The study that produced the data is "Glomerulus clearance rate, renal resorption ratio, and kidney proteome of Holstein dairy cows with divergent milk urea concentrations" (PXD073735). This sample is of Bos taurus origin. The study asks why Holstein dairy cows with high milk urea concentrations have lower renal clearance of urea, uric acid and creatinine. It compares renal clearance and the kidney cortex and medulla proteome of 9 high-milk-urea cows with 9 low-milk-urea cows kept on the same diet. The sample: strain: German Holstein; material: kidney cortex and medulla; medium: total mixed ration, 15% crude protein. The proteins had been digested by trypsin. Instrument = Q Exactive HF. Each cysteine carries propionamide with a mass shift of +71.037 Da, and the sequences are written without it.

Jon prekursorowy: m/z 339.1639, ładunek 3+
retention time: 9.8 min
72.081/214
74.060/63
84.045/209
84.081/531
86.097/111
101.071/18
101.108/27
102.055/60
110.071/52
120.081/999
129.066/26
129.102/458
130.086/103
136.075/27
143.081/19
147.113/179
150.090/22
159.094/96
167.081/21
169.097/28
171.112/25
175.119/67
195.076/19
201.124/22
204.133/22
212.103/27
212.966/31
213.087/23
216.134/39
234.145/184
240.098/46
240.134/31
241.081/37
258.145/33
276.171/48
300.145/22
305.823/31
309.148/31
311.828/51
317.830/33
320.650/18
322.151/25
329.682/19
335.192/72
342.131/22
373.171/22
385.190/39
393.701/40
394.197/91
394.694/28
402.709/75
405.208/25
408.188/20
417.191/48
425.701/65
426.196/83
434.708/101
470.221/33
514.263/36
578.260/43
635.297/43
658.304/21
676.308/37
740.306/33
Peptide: FKEEM(ox)TSK
Conf.: 0.99
Mods: oxidation on M5; Theoretical neutral mass: 1014.4692 Da; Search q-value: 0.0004; From protein: Succinyl-CoA:glutarate CoA-transferase (SUGCT, A0AAF6DME1); Residues: 330-337; Protein's organism: Bos taurus
Labelled peaks:
74.060	y1^2
84.045	E-H2O immonium
84.081	K-NH3 immonium
101.108	K immonium
102.055	E immonium
120.081	F immonium
129.102	y1-H2O
130.086	y1-NH3
147.113	y1
159.094	y3-H2O^2
216.134	y2-H2O
234.145	y2
240.134	internal-KE-H2O
258.145	internal-KE
276.171	b2
317.830	precursor-CH4SO^3
335.192	y3
402.709	y7-CH4SO^2
405.208	b3
425.701	y7-H2O^2
426.196	y7-NH3^2
434.708	y7^2
740.306	y6